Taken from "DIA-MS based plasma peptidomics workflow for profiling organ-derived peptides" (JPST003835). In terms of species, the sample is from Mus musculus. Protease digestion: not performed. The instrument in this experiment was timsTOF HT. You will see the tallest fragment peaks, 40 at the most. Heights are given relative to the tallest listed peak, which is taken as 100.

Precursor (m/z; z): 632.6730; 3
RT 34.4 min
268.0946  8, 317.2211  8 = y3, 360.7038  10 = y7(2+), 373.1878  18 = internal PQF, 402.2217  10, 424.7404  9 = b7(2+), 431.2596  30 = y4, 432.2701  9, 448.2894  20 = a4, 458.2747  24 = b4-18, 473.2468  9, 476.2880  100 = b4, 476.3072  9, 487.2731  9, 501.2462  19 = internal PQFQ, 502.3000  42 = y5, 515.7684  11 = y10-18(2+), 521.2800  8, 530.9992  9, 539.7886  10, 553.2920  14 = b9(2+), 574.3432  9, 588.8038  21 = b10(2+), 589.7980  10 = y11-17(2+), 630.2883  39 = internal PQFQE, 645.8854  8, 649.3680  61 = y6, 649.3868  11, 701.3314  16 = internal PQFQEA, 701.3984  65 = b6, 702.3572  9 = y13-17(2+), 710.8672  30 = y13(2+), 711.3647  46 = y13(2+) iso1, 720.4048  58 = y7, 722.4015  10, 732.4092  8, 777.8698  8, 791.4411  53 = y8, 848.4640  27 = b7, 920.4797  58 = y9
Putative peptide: KTFVPQFQEAAFANGKL, confident
Molecular formula: C89H134N22O24; Calculated monoisotopic mass: 1894.9941 Da; Explained intensity: 86%; Protein: BRISC and BRCA1-A complex member 2 (Babam2, Q8K3W0); Residues: 367-383; Taxon: Mus musculus; Observed mass: 1894.997 Da